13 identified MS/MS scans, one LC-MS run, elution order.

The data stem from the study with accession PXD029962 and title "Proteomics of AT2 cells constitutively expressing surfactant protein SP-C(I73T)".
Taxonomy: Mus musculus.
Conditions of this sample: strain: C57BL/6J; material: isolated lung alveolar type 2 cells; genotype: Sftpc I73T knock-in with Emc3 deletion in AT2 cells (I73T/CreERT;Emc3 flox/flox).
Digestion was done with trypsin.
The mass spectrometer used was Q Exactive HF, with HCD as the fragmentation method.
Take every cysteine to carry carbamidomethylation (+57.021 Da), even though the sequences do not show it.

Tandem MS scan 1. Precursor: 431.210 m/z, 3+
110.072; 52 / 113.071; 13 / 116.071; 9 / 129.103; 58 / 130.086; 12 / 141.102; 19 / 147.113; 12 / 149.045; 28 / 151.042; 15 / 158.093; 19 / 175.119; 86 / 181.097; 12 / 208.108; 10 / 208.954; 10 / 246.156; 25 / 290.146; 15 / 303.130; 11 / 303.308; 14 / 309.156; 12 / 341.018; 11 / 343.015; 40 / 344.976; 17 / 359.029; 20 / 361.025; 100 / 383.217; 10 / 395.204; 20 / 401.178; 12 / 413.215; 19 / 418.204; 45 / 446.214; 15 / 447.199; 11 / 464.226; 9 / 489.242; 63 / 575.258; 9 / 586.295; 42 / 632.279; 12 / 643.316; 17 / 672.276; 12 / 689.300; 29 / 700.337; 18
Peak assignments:
- imm(H), 110.072
- y1-NH3+, 158.093
- y1+, 175.119
- b2-H2O+, 208.108
- y2+, 290.146
- b3-H2O+, 309.156
- y3-NH3+, 401.178
- y3+, 418.204
- b4-H2O+, 446.214
- b4-NH3+, 447.199
- b4+, 464.226
- y4+, 489.242
- b5-NH3+, 575.258
- y5+, 586.295
- b6-NH3+, 632.279
- y6+, 643.316
- b7-NH3+, 689.300
- y7+, 700.337
Likeliest peptide: QPTHQGGPAQDR (0.99)
Mods: none
Calculated monoisotopic mass: 1290.6065 Da

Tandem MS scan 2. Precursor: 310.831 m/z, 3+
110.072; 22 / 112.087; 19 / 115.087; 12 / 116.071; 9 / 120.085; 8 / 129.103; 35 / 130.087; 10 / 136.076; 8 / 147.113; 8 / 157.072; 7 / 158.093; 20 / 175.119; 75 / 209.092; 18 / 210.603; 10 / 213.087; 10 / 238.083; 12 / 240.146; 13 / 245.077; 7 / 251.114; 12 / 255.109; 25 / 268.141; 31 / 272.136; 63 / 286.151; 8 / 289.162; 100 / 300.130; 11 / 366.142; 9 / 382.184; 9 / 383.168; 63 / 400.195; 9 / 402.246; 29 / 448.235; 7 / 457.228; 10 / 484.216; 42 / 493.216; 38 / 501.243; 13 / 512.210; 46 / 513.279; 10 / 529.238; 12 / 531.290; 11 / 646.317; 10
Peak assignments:
- imm(R-NH3), 112.087
- y1-NH3+, 158.093
- y1+, 175.119
- internal-DE, 245.077
- b2-NH3+, 268.141
- y2-NH3+, 272.136
- y2+, 289.162
- b3-H2O+, 382.184
- b3-NH3+, 383.168
- b3+, 400.195
- y3+, 402.246
- a4+, 501.243
- b4-NH3+, 512.210
- y4-H2O+, 513.279
- b4+, 529.238
- y4+, 531.290
- y5+, 646.317
Likeliest peptide: QRDELNR (0.99)
Mods: none
Calculated monoisotopic mass: 929.4679 Da

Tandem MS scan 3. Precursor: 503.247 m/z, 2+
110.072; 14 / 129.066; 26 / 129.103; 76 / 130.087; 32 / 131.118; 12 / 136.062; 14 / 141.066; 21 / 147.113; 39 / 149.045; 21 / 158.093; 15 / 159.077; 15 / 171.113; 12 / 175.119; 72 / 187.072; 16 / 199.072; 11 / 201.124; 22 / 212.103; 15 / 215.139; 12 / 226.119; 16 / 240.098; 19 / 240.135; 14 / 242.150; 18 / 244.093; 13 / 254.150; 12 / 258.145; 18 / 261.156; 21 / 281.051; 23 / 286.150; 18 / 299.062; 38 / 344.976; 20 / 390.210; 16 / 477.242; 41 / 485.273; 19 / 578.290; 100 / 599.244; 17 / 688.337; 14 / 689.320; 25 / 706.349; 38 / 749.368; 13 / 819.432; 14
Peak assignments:
- y1-H2O+, 129.103
- y1-NH3+, 130.087
- y1+, 147.113
- b2-NH3+, 240.098
- y2-H2O+, 258.145
- b6-H2O+, 599.244
- y7+, 749.368
Likeliest peptide: QQSGSELEK (0.90)
Mods: none
Calculated monoisotopic mass: 1004.4775 Da

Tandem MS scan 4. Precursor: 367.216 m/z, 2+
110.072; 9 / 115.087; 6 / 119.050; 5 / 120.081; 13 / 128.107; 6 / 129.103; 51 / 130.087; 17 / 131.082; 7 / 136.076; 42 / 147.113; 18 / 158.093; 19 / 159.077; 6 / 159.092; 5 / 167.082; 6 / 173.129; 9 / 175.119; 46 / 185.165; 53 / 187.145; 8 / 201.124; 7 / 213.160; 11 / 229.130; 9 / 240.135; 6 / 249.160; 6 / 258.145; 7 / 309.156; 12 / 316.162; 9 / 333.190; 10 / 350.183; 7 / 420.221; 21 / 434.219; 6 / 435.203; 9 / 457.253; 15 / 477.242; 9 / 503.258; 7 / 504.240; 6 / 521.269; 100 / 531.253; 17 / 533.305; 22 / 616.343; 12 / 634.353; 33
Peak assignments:
- y1-NH3+, 158.093
- a2+, 173.129
- y1+, 175.119
- b2+, 201.124
- b3-H2O+, 240.135
- b3+, 258.145
- y5+, 533.305
- y6-H2O+, 616.343
- y6+, 634.353
Likeliest peptide: VTGLSTR (0.95)
Mods: none
Calculated monoisotopic mass: 732.4130 Da

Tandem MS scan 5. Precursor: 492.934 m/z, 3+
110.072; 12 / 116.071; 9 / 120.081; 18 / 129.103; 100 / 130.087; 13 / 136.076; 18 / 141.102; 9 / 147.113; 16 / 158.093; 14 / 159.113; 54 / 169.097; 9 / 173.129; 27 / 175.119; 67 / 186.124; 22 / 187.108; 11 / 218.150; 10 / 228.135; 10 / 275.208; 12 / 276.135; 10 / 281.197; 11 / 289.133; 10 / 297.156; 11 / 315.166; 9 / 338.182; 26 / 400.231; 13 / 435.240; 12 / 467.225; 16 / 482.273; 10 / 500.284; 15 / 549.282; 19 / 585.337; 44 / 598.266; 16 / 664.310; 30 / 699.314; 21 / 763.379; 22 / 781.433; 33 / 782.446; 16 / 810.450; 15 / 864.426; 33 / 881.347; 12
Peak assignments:
- y1-H2O+, 129.103
- y1-NH3+, 130.087
- b3-H2O++, 141.102
- y1+, 147.113
- b2-NH3+, 169.097
- b2+, 186.124
- y2+, 275.208
- b3-H2O+, 281.197
- internal-INS-H2O, 297.156
- internal-INS, 315.166
- y3+, 435.240
- b5-H2O+, 482.273
- b5+, 500.284
- y4+, 549.282
- y5+, 664.310
- y6+, 763.379
- y7+, 864.426
Likeliest peptide: GKINSITVDNCKK (0.99)
Mods: only the fixed ones
Calculated monoisotopic mass: 1475.7766 Da

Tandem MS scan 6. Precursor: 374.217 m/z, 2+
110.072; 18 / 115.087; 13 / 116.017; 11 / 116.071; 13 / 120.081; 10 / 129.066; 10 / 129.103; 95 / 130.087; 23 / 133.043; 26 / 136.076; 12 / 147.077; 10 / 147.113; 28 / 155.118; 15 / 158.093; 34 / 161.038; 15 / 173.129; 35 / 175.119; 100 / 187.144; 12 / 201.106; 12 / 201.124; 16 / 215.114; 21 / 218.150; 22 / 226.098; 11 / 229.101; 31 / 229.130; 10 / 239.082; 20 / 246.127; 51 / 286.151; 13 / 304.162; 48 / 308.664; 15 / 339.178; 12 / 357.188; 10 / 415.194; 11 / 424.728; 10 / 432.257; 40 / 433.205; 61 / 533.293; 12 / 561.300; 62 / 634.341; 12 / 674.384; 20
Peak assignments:
- y1-H2O+, 129.103
- y1-NH3+, 130.087
- y1+, 147.113
- a2+, 187.144
- y2-NH3+, 201.124
- y2+, 218.150
- y6-H2O++, 308.664
- y5+, 533.293
- y6+, 634.341
Likeliest peptide: ITSLDAK (0.90)
Mods: none
Calculated monoisotopic mass: 746.4174 Da

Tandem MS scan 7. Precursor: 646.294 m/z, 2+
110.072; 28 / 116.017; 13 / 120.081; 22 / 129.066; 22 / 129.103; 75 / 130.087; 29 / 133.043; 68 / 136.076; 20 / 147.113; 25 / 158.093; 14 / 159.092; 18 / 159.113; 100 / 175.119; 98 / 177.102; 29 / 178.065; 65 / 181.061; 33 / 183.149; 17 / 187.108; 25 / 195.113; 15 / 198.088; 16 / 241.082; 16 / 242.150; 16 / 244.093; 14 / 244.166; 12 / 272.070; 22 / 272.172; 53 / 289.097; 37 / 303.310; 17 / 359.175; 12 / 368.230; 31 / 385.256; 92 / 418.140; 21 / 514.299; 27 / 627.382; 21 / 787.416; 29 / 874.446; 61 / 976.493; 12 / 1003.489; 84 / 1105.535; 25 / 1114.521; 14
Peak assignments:
- a1+, 133.043
- y1-NH3+, 158.093
- y1+, 175.119
- b2-NH3+, 272.070
- b2+, 289.097
- y3-NH3+, 368.230
- y3+, 385.256
- b3+, 418.140
- y4+, 514.299
- y5+, 627.382
- y6+, 787.416
- y7+, 874.446
- y8+, 1003.489
- y9-NH3+, 1114.521
Likeliest peptide: CQESCIEPIR (0.99)
Mods: only the fixed ones
Calculated monoisotopic mass: 1290.5697 Da

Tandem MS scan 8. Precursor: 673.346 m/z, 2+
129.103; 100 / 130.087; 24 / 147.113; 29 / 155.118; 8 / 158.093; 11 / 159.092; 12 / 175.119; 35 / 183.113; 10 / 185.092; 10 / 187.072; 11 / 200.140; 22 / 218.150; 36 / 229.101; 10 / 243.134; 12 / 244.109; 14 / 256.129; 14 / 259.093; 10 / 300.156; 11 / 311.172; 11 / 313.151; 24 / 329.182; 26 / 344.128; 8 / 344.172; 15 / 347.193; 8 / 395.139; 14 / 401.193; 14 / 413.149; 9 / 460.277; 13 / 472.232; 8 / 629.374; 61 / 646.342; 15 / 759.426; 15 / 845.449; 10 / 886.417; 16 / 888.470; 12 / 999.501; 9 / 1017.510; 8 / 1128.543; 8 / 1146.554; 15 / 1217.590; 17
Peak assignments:
- y1-H2O+, 129.103
- y1-NH3+, 130.087
- y1+, 147.113
- b2-NH3+, 183.113
- internal-GE, 187.072
- b2+, 200.140
- y2+, 218.150
- internal-EL, 243.134
- internal-EE, 259.093
- internal-ELG, 300.156
- b3-H2O+, 311.172
- b3+, 329.182
- y3+, 347.193
- y4+, 460.277
- y6+, 646.342
- y7+, 759.426
- b8+, 886.417
- y8+, 888.470
- b9+, 999.501
- y9+, 1017.510
- b10+, 1128.543
- y10+, 1146.554
- y11+, 1217.590
Likeliest peptide: KAEEELGELEAK (0.99)
Mods: none
Calculated monoisotopic mass: 1344.6773 Da

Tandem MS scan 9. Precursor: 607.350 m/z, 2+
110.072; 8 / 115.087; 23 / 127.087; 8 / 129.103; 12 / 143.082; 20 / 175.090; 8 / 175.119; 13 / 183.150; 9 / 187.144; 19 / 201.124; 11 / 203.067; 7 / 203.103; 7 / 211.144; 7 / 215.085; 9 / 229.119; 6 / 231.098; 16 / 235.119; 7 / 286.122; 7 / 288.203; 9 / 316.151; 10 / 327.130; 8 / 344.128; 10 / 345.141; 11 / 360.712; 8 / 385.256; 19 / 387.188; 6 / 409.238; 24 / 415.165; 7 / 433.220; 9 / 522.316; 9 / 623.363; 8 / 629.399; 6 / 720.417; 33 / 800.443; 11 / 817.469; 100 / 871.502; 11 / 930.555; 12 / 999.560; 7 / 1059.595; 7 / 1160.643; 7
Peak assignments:
- y1+, 175.119
- a2+, 187.144
- y2+, 288.203
- y5+, 629.399
- y7+, 871.502
- y8+, 999.560
Likeliest peptide: TLQNQLVELR (0.90)
Mods: none
Calculated monoisotopic mass: 1212.6826 Da
Another precursor seems to contribute: AASDIAMTELPPTHPIR (3+), giving b2+ 143.082, b4+ 345.141, y3+ 385.256, y4+ 522.316, y5+ 623.363, y6+ 720.417, y7+ 817.469, y8+ 930.555, y9+ 1059.595, y10+ 1160.643

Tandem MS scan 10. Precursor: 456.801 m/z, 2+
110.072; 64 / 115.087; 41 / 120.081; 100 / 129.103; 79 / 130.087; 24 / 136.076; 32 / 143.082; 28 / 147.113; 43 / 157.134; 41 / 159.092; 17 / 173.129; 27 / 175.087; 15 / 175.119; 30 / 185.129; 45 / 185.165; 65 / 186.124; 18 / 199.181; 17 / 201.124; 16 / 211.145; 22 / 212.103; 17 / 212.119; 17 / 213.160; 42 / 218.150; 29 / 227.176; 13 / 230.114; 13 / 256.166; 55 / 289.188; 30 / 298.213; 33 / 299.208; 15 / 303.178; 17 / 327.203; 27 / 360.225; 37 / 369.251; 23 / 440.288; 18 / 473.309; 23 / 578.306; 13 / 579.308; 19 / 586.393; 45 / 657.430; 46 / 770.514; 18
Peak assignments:
- a2+, 115.087
- y1-H2O+, 129.103
- y1-NH3+, 130.087
- b2+, 143.082
- y1+, 147.113
- y2-NH3+, 201.124
- y2+, 218.150
- b3+, 256.166
- y3+, 289.188
- internal-LAL, 298.213
- a4+, 299.208
- b4+, 327.203
- y4+, 360.225
- internal-ALAL, 369.251
- b5+, 440.288
- y5+, 473.309
- y6+, 586.393
- y7+, 657.430
- y8+, 770.514
Likeliest peptide: AALALLAAAK (0.99)
Mods: none
Calculated monoisotopic mass: 911.5804 Da

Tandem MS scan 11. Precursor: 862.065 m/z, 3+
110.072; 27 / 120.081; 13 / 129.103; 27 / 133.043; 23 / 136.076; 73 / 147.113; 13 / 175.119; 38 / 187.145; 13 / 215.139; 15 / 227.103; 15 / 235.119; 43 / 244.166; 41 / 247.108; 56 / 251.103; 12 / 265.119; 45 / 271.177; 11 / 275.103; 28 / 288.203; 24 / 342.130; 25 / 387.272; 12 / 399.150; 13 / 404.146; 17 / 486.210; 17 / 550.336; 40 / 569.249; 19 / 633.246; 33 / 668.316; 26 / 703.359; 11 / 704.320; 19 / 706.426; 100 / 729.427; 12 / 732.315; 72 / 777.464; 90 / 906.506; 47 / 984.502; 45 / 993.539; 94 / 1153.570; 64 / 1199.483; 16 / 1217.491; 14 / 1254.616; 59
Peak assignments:
- imm(H), 110.072
- imm(C(cam)), 133.043
- imm(Y), 136.076
- y1+, 175.119
- internal-LT-CO, 187.145
- internal-LT, 215.139
- internal-PE, 227.103
- y2-NH3+, 271.177
- y2+, 288.203
- internal-PED, 342.130
- y3+, 387.272
- internal-PEDG, 399.150
- b4+, 486.210
- y4+, 550.336
- b5-CH4SO+, 569.249
- b5+, 633.246
- b6-CH4SO+, 668.316
- a6+, 704.320
- y6+, 706.426
- b6+, 732.315
- y7+, 777.464
- y8+, 906.506
- y9+, 993.539
- y10+, 1153.570
- b11-H2O+, 1199.483
- b11+, 1217.491
- y11+, 1254.616
Likeliest peptide: YNAHM(+15.99)VPEDGSLTCSEAGVYVLR (0.99)
Mods: oxidation on M5
Calculated monoisotopic mass: 2583.1734 Da

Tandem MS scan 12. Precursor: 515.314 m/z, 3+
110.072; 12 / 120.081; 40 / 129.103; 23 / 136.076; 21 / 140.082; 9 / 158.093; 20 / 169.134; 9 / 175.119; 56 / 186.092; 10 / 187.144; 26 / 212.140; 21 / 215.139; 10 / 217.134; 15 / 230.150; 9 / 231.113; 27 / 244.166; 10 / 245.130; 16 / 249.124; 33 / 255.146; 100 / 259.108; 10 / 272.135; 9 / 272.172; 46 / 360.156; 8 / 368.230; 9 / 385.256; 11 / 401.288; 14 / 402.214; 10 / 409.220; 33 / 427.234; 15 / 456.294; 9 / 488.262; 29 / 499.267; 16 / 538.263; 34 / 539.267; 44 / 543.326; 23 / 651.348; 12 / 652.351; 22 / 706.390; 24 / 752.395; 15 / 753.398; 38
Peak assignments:
- imm(Y), 136.076
- y1-NH3+, 158.093
- b3-H2O++, 169.134
- y1+, 175.119
- y3-NH3+, 368.230
- y3+, 385.256
- y4+, 456.294
- y9-H2O++, 488.262
- y5+, 543.326
- y6+, 706.390
Likeliest peptide: IKIPVTSVYSAPLR (0.90)
Mods: none
Calculated monoisotopic mass: 1542.9134 Da
Another precursor seems to contribute: EFTLEFSR (2+), giving y3+ 409.220, y4+ 538.263, y5+ 651.348, y6+ 752.395

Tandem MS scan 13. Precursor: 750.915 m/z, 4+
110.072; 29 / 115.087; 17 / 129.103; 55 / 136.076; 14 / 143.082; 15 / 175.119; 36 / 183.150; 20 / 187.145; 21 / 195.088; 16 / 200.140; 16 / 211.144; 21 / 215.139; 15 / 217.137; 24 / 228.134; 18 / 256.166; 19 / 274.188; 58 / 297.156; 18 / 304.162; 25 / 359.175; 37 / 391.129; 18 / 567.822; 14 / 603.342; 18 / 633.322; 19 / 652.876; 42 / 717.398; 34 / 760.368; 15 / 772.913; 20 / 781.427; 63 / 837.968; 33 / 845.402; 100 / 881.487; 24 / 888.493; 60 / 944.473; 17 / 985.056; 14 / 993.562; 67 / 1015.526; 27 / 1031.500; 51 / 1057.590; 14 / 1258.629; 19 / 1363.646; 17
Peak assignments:
- a2+, 115.087
- b2+, 143.082
- y1+, 175.119
- internal-PL-CO, 183.150
- internal-LT-CO, 187.145
- internal-PL, 211.144
- internal-LT, 215.139
- b3+, 256.166
- y2+, 274.188
- internal-CTE, 391.129
- y10++, 567.822
- y11++, 603.342
- y12++, 652.876
- y13++, 717.398
- y14-NH3++, 772.913
- y14++, 781.427
- y15++, 837.968
- y8+, 881.487
- y16++, 888.493
- y18-NH3++, 985.056
- y18++, 993.562
- b9+, 1015.526
- y19++, 1057.590
Likeliest peptide: AALCTELKQPLTIQEVAPRPVGPQEVR (0.99)
Mods: only the fixed ones
Calculated monoisotopic mass: 2999.6226 Da
Another precursor seems to contribute: MINLSVPDTIDER (2+), giving y2+ 304.162, b3+ 359.175, y5+ 633.322, y7+ 845.402, y8+ 944.473, y9+ 1031.500, y11+ 1258.629